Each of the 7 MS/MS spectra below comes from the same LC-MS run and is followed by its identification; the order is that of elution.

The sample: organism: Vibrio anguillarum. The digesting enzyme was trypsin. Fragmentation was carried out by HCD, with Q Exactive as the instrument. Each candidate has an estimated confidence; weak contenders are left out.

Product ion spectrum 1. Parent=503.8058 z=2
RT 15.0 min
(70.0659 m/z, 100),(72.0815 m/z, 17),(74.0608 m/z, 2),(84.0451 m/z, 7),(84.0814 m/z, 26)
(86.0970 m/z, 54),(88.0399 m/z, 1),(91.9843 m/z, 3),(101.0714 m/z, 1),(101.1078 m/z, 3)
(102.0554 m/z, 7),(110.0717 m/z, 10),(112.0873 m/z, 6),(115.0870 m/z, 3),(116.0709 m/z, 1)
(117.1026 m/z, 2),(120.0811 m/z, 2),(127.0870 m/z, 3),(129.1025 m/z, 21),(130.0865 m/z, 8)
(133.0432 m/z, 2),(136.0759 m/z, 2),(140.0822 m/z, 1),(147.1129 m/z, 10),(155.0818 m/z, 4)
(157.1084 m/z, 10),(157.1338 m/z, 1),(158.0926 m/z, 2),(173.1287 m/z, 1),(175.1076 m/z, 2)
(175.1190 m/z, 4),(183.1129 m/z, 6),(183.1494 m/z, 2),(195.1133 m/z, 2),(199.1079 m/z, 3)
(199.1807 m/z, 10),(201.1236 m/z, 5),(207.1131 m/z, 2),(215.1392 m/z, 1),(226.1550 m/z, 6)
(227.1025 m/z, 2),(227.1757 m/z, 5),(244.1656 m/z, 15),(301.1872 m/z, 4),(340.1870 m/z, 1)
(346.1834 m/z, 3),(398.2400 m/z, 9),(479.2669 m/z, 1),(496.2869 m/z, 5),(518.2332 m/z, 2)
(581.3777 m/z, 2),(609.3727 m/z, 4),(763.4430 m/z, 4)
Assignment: RPIEIPGPK
Conf.: 99%
Molecular formula: C46H79N13O12; Error: -0.1 ppm; Cleavages seen: 5 of 8
What each peak is: 70.0659 is P immonium, 84.0451 is E-H2O immonium, 84.0814 is K-NH3 immonium, 86.0970 is L/I immonium, 101.1078 is K immonium, 102.0554 is E immonium, 112.0873 is R-NH3 immonium, 127.0870 is int PG-CO, 129.1025 is y1-H2O, 130.0865 is y1-NH3, 147.1129 is y1, 155.0818 is int PG, 226.1550 is y2-H2O, 244.1656 is y2, 301.1872 is y3, 340.1870 is int PIE, 398.2400 is y4, 496.2869 is b4, 581.3777 is a5, 609.3727 is b5, 763.4430 is b7

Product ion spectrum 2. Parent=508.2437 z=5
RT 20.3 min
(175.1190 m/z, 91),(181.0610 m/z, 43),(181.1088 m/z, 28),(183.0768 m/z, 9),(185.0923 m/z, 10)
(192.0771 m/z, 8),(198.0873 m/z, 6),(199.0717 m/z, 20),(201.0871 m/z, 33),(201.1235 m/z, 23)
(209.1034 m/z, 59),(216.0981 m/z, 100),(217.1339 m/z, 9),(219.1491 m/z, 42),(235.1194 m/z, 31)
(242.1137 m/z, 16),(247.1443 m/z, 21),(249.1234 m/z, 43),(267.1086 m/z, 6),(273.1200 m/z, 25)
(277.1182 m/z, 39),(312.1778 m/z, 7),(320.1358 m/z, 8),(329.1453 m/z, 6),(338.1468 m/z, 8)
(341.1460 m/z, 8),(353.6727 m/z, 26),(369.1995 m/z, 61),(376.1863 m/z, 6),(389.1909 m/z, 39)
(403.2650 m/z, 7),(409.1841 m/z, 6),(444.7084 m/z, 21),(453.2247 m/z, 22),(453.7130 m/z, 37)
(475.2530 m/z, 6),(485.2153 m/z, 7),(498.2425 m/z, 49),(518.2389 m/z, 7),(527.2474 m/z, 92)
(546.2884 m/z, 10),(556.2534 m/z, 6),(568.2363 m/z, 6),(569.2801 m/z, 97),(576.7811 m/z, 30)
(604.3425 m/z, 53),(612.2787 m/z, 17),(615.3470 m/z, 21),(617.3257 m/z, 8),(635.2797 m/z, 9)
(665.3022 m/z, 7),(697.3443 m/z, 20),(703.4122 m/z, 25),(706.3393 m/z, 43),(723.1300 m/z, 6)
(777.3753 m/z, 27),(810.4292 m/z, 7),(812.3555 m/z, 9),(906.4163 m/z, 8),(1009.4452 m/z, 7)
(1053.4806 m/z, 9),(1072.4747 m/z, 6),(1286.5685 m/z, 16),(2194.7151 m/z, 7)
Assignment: SQGTTPFHETAEVVFEAHAEGHR
Conf.: 99%
Molecular formula: C110H161N33O37; Error: +3.5 ppm; Cleavages seen: 13 of 22
What each peak is: 175.1190 is y1, 181.1088 is int AH-CO, 183.0768 is int AE-H2O, 198.0873 is b2-H2O, 199.0717 is b2-NH3, 201.0871 is int AE, 209.1034 is int AH, 216.0981 is b2, 219.1491 is int VF-CO, 247.1443 is int VF, 249.1234 is int FE-CO, 267.1086 is int HE, 273.1200 is b3, 277.1182 is int FE, 312.1778 is y2, 320.1358 is int EAH-H2O, 338.1468 is int EAH, 353.6727 is y6++, 369.1995 is y3, 376.1863 is int VFE, 389.1909 is y7++, 409.1841 is int EAHA, 444.7084 is y8-H2O++, 453.7130 is y8++, 475.2530 is int EVVF, 485.2153 is int FEAH, 498.2425 is y4, 518.2389 is y9-H2O++, 527.2474 is y9++, 569.2801 is y5, 576.7811 is y10++, 612.2787 is int PFHET, 706.3393 is y6, 777.3753 is y7, 906.4163 is y8, 1053.4806 is y9, 1286.5685 is b12

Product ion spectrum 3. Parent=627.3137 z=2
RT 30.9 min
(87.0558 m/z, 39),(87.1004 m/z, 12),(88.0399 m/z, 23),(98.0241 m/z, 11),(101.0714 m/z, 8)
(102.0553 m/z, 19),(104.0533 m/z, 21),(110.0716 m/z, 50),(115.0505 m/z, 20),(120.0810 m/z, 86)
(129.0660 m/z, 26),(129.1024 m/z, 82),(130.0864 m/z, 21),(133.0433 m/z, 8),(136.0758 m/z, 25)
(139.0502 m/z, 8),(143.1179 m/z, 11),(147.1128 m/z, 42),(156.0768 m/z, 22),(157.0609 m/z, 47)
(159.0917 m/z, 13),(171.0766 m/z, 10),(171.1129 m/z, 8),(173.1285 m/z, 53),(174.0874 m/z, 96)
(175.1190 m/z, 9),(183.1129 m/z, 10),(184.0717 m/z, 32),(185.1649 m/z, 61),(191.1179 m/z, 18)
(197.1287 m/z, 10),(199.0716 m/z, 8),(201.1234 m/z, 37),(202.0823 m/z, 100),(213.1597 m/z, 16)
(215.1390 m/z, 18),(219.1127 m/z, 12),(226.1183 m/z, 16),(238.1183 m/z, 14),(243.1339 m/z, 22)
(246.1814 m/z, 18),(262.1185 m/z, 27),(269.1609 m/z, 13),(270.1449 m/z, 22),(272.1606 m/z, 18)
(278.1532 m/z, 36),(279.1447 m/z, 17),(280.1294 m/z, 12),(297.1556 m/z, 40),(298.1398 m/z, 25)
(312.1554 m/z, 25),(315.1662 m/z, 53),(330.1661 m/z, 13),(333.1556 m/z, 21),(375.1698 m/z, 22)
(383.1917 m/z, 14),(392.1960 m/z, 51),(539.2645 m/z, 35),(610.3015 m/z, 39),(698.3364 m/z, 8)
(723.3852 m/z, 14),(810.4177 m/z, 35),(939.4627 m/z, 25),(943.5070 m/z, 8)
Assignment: NSLESLAFNMK
Conf.: 99%
Molecular formula: C54H88N14O18S; Error: +0.5 ppm; Cleavages seen: 9 of 10
What each peak is: 87.0558 is a1, 102.0553 is E immonium, 104.0533 is M immonium, 120.0810 is F immonium, 129.1024 is y1-H2O, 130.0864 is y1-NH3, 147.1128 is y1, 173.1285 is int SL-CO, 174.0874 is a2, 183.1129 is int SL-H2O, 184.0717 is b2-H2O, 191.1179 is int AF-CO, 201.1234 is int SL, 202.0823 is b2, 215.1390 is int LE-CO, 219.1127 is int AF, 243.1339 is int LE, 262.1185 is int FN, 272.1606 is int SLA, 278.1532 is y2, 297.1556 is b3-H2O, 298.1398 is b3-NH3, 312.1554 is int SLE-H2O, 315.1662 is b3, 330.1661 is int SLE, 333.1556 is int AFN, 375.1698 is y3-NH3, 392.1960 is y3, 539.2645 is y4, 610.3015 is y5, 698.3364 is b7-NH3, 723.3852 is y6, 810.4177 is y7, 939.4627 is y8

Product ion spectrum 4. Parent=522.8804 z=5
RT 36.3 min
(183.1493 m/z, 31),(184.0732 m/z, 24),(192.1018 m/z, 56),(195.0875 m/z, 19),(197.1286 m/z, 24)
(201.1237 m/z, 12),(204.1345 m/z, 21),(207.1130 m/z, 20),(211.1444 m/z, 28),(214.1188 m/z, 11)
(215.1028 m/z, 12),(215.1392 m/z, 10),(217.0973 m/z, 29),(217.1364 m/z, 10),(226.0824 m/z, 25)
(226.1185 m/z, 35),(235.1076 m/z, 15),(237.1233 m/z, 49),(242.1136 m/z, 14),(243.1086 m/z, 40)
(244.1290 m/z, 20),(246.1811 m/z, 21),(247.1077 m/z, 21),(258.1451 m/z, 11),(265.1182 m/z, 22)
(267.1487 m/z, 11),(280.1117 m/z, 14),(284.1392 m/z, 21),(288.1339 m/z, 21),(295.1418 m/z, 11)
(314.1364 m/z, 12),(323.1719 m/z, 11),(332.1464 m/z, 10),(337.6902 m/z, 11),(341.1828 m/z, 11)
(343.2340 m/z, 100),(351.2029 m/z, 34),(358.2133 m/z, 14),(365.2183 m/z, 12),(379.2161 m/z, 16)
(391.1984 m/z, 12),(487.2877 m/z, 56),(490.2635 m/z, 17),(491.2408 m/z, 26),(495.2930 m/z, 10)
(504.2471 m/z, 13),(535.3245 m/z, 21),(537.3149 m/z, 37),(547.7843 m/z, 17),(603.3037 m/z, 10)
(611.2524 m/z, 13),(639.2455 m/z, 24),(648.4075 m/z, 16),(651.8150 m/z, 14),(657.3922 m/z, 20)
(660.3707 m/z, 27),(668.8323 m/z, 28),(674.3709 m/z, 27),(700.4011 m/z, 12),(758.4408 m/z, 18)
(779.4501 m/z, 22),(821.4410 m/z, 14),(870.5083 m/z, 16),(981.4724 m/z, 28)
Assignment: GLVDKFPLFSAVNQIC(cam)FHGHPVK
Conf.: 99%
Molecular formula: C122H184N32O30S; Error: +3.0 ppm; Cleavages seen: 11 of 22
What each peak is: 246.1811 is y2, 258.1451 is int SAV, 332.1464 is int HGH, 337.6902 is y6++, 343.2340 is y3, 358.2133 is int FPL, 379.2161 is b7++, 391.1984 is int DKF, 490.2635 is int VDKF, 491.2408 is y8++, 495.2930 is b5-H2O, 537.3149 is y5, 547.7843 is y9++, 603.3037 is y10-NH3++, 660.3707 is b6, 668.8323 is y11++, 674.3709 is y6, 821.4410 is y7, 870.5083 is b8, 981.4724 is y8

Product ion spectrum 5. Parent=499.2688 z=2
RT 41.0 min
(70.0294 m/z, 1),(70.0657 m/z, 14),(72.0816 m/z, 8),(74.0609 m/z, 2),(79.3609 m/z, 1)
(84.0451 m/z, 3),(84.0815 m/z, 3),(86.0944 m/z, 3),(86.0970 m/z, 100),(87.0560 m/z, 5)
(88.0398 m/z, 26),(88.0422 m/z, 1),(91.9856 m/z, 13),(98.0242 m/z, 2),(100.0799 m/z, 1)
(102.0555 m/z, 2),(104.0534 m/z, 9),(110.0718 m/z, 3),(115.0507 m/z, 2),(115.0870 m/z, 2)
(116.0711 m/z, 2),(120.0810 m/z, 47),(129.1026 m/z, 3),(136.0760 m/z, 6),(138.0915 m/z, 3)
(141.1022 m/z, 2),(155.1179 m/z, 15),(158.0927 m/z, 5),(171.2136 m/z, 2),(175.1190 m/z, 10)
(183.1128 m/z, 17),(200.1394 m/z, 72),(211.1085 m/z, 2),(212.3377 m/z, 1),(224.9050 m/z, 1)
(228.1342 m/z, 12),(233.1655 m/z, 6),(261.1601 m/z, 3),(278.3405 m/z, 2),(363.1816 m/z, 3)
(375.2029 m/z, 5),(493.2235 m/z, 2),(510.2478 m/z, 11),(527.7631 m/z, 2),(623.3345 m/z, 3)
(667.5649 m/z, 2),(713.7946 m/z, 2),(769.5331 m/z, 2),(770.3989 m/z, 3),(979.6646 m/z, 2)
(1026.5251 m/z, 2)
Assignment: NLFIFGMR
Conf.: 99%
Molecular formula: C47H72N12O10S; Error: +1.5 ppm; Cleavages seen: 5 of 7
What each peak is: 86.0970 is L/I immonium, 87.0560 is a1, 104.0534 is M immonium, 120.0810 is F immonium, 158.0927 is y1-NH3, 175.1190 is y1, 200.1394 is a2, 211.1085 is b2-NH3, 228.1342 is b2, 233.1655 is int LF-CO, 261.1601 is int LF, 363.1816 is y3, 375.2029 is b3, 493.2235 is y4-NH3, 510.2478 is y4, 623.3345 is y5, 770.3989 is y6

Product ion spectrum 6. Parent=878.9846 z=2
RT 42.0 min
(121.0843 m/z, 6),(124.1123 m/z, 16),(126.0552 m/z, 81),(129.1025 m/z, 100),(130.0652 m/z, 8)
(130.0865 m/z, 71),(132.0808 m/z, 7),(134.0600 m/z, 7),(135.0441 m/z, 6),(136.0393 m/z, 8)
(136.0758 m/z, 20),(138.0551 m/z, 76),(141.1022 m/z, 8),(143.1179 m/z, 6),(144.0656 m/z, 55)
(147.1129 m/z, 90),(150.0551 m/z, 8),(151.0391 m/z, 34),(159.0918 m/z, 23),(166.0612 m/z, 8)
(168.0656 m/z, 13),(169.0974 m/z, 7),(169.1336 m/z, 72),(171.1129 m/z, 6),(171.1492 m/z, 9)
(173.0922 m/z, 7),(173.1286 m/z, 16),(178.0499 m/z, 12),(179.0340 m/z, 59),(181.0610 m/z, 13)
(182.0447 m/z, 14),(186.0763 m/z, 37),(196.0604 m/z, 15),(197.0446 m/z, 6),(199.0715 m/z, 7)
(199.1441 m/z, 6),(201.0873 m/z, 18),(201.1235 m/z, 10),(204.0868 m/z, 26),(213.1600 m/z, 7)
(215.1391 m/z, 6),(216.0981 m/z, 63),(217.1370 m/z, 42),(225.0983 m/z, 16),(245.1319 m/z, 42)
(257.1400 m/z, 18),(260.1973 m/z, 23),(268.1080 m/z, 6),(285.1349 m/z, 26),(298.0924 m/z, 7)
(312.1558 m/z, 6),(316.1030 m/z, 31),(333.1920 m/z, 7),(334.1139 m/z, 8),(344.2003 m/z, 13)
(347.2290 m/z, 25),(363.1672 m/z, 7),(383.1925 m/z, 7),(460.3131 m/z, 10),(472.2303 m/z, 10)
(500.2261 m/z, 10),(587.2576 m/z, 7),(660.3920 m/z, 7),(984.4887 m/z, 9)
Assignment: SQFHSLGNLIAELSLK
Conf.: 99%
Molecular formula: C79H129N21O24; Error: +1.5 ppm; Cleavages seen: 10 of 15
What each peak is: 129.1025 is y1-H2O, 130.0865 is y1-NH3, 147.1129 is y1, 199.0715 is b2-NH3, 216.0981 is b2, 260.1973 is y2, 347.2290 is y3, 363.1672 is b3, 460.3131 is y4, 472.2303 is a4, 500.2261 is b4, 587.2576 is b5, 660.3920 is y6, 984.4887 is b9

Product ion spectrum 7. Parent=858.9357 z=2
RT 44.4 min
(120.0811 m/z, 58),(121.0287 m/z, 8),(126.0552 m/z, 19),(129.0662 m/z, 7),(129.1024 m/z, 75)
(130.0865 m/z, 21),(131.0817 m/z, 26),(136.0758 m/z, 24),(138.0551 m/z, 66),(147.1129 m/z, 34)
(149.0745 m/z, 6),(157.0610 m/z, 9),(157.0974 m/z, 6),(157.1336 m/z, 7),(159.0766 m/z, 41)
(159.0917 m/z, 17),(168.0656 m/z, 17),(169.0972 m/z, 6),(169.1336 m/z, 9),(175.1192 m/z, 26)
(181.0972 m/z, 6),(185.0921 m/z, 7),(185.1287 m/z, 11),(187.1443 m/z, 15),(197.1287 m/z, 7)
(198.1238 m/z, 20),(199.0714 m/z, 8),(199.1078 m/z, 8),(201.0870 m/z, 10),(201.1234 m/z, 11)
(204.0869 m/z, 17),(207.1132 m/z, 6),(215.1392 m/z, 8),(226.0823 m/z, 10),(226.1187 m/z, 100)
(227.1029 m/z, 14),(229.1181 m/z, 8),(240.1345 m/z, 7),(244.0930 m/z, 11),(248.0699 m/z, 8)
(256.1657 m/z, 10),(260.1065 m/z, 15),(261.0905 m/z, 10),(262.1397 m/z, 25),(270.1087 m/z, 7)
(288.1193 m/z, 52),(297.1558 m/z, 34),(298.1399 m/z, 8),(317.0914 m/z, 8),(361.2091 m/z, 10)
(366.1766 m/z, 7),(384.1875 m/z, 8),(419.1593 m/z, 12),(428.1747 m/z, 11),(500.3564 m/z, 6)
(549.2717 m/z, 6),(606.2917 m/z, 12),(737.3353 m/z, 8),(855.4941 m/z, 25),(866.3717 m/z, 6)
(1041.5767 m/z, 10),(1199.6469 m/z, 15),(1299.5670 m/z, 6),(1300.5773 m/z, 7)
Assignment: SAEMVSAWPEELIVR
Conf.: 99%
Molecular formula: C76H121N19O24S; Error: +0.9 ppm; Cleavages seen: 8 of 14
What each peak is: 131.0817 is a2, 159.0766 is b2, 159.0917 is W immonium, 175.1192 is y1, 270.1087 is b3-H2O, 288.1193 is b3, 419.1593 is b4, 500.3564 is y4, 855.4941 is y7, 1041.5767 is y8, 1199.6469 is y10